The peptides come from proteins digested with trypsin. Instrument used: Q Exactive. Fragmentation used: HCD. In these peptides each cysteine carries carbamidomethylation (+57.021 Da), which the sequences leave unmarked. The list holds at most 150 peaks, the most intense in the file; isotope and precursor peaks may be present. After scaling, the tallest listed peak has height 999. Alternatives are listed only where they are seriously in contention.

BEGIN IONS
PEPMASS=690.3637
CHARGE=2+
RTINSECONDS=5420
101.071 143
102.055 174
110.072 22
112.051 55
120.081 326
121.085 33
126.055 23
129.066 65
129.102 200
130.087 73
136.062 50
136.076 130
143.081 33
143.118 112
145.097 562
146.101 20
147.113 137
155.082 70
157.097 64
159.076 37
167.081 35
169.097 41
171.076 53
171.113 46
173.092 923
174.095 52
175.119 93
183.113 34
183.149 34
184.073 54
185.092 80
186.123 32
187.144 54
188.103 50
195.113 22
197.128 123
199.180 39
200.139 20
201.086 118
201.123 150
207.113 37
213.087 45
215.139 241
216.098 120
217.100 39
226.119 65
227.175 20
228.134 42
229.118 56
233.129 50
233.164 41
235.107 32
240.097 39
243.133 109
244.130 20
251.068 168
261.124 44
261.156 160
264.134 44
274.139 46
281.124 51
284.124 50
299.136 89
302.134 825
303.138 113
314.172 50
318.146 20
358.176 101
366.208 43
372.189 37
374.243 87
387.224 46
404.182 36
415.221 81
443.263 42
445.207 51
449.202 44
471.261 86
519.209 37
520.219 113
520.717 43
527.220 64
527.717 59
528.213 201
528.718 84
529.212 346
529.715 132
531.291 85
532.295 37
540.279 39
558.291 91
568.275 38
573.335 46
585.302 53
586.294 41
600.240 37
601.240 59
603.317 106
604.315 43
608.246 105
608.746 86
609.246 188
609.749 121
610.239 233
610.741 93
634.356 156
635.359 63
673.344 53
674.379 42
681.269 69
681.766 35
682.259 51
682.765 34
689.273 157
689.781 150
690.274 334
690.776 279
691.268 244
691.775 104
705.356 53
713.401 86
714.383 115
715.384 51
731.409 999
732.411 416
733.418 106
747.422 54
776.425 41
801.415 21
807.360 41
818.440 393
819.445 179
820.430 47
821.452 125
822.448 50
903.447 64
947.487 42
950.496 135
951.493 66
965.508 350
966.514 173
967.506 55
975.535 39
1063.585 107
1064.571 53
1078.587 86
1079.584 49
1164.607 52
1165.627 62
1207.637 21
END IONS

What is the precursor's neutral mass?
1378.713 Da, from (m/z − 1.00728) × 2.

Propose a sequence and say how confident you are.
TAEIFSPPYLNK [99%]

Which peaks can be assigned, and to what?
y1 at 147.113 | y2 at 261.156 | y3 at 374.243 | y5 at 634.356 | y6 at 731.409 | y6++ at 366.208 | y7 at 818.440 | y8 at 965.508 | y9 at 1078.587 | y10 at 1207.637 | b2 at 173.092 | b3 at 302.134 | b4 at 415.221 | y1-H2O at 129.102 | y1-NH3 at 130.087 | y2-NH3 at 244.130 | y6-NH3 at 714.383 | y7-NH3 at 801.415 | y9-NH3++ at 531.291 | b2-H2O at 155.082 | b3-H2O at 284.124 | a2 at 145.097 | a3 at 274.139 | a4 at 387.224 | internal SP-CO at 157.097 | internal SP-H2O at 167.081 | internal SP at 185.092 | internal PP at 195.113 | internal LN-CO at 200.139 | internal AE at 201.086 | internal FS-CO at 207.113 | internal EI-CO at 215.139 | internal LN at 228.134 | internal PY-CO at 233.129 | internal FS at 235.107 | internal EI at 243.133 | internal PY at 261.124 | internal AEI at 314.172 | internal PPY at 358.176 | internal SPPY at 445.207 | internal PPYL at 471.261 | internal PPYLN at 585.302 | imm(E) at 102.055 | imm(F) at 120.081 | imm(Y) at 136.076 | imm(F) isotope at 121.085 | a2 isotope at 146.101 | b2 isotope at 174.095 | b3 isotope at 303.138 | y5 isotope at 635.359 | y6-NH3 isotope at 715.384 | y6 isotope at 732.411 | y6 2nd isotope at 733.418 | y7 isotope at 819.445 | y8 isotope at 966.514 | y9 isotope at 1079.584

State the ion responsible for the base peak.
At m/z 731.409: y6, corresponding to the last 6 residues (PPYLNK), charge 1+.

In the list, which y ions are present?
y1, y2, y3, y5, y6, y7, y8, y9 and y10.

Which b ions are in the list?
b2, b3 and b4.

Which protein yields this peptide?
Galactose oxidase (D9Q98_000206, A0A9D4TYF1), residues 466 to 477.